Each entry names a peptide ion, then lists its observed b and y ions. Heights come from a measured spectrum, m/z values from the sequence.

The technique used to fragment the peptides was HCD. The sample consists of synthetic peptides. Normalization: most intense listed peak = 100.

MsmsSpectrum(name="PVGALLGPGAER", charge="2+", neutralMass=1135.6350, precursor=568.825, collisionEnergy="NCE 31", mass_to_charge=np.array([175.119, 197.128, 254.150, 304.162, 325.187, 350.193, 375.199, 406.735, 432.220, 438.271, 529.273, 551.355, 586.294, 608.377, 699.378, 812.462, 833.488, 883.500, 940.521, 1039.589]), ab=np.array([42, 34, 28, 1, 44, 1, 8, 1, 2, 19, 21, 11, 64, 1, 47, 29, 1, 10, 100, 14]), ann=["y1", "b2", "b3", "y2", "b4", "y7^2+", "y3", "y8^2+", "y4", "b5", "y5", "b6", "y6", "b7", "y7", "y8", "b10", "y9", "y10", "y11"])

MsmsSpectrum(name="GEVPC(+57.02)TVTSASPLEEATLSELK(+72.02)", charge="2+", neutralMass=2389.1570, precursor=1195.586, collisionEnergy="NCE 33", mass_to_charge=np.array([187.071, 286.140, 383.193, 1301.683, 1388.716, 1459.753, 1546.785, 1647.832]), ab=np.array([40, 16, 30, 100, 61, 29, 47, 73]), ann=["b2", "b3", "b4", "y11", "y12", "y13", "y14", "y15"])

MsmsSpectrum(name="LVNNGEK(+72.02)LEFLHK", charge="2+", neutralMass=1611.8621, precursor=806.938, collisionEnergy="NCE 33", mass_to_charge=np.array([147.113, 213.160, 284.172, 327.203, 397.256, 493.787, 498.267, 544.324, 586.819, 627.310, 643.841, 673.367, 700.862, 786.451, 986.567, 1115.609, 1172.631, 1286.674, 1329.705, 1400.717]), ab=np.array([52, 68, 100, 25, 35, 9, 6, 62, 6, 5, 13, 64, 13, 74, 66, 27, 67, 50, 17, 61]), ann=["y1", "b2", "y2", "b3", "y3", "y7^2+", "b5", "y4", "y9^2+", "b6", "y10^2+", "y5", "y11^2+", "y6", "y7", "y8", "y9", "y10", "b11", "y11"])

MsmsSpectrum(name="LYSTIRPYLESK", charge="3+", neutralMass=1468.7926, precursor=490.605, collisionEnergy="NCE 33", mass_to_charge=np.array([147.113, 234.145, 277.155, 363.187, 364.187, 416.240, 446.748, 476.271, 503.290, 553.814, 554.313, 597.330, 639.335, 678.862, 736.388, 831.472, 892.489, 994.536, 1005.573, 1106.620, 1107.620, 1193.652]), ab=np.array([43, 100, 13, 11, 3, 1, 2, 5, 5, 12, 9, 88, 1, 34, 16, 23, 6, 10, 6, 7, 5, 7]), ann=["y1", "y2", "b2", "y3", "b3", "b7^2+", "y7^2+", "y4", "y8^2+", "y9^2+", "b9^2+", "y10^2+", "y5", "y11^2+", "y6", "b7", "y7", "b8", "y8", "y9", "b9", "y10"])

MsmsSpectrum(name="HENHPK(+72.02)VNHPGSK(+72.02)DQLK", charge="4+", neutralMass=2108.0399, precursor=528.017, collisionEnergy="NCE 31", mass_to_charge=np.array([147.113, 259.609, 260.197, 267.109, 361.193, 381.152, 388.255, 389.188, 395.719, 408.193, 440.546, 457.728, 472.756, 503.282, 514.749, 518.211, 531.286, 541.285, 574.605, 583.279, 598.307, 615.263, 617.291, 647.841, 658.001, 660.316, 703.398, 747.899, 790.430, 796.426, 803.890, 815.379, 847.452, 861.403, 914.448, 925.432, 944.505, 986.498, 1028.491, 1081.564, 1165.550, 1195.607, 1294.675]), ab=np.array([34, 15, 5, 32, 1, 17, 8, 4, 1, 8, 3, 11, 100, 5, 17, 34, 39, 1, 10, 19, 3, 1, 2, 3, 2, 1, 1, 3, 8, 21, 2, 2, 16, 5, 3, 4, 17, 1, 15, 1, 1, 1, 1]), ann=["y1", "b4^2+", "y2", "b2", "y9^3+", "b3", "y3", "b9^3+", "y6^2+", "b6^2+", "b11^3+", "b7^2+", "y8^2+", "y4", "b8^2+", "b4", "y13^3+", "y9^2+", "b14^3+", "b9^2+", "y10^2+", "b5", "b15^3+", "y11^2+", "y16^3+", "b11^2+", "y5", "y12^2+", "y6", "y13^2+", "b13^2+", "b6", "y7", "b14^2+", "b7", "b15^2+", "y8", "y16^2+", "b8", "y9", "b9", "y10", "y11"])

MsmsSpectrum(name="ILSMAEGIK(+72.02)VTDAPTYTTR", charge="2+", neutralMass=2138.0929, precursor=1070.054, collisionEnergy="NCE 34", mass_to_charge=np.array([175.119, 227.175, 276.167, 314.207, 377.214, 445.248, 702.349, 738.378, 809.415, 924.442, 1025.490, 1124.558, 1324.674, 1437.758, 1494.780, 1623.822, 1694.859]), ab=np.array([36, 11, 7, 26, 9, 7, 16, 40, 100, 19, 72, 90, 99, 17, 45, 31, 17]), ann=["y1", "b2", "y2", "b3", "y3", "b4", "b7", "y6", "y7", "y8", "y9", "y10", "y11", "y12", "y13", "y14", "y15"])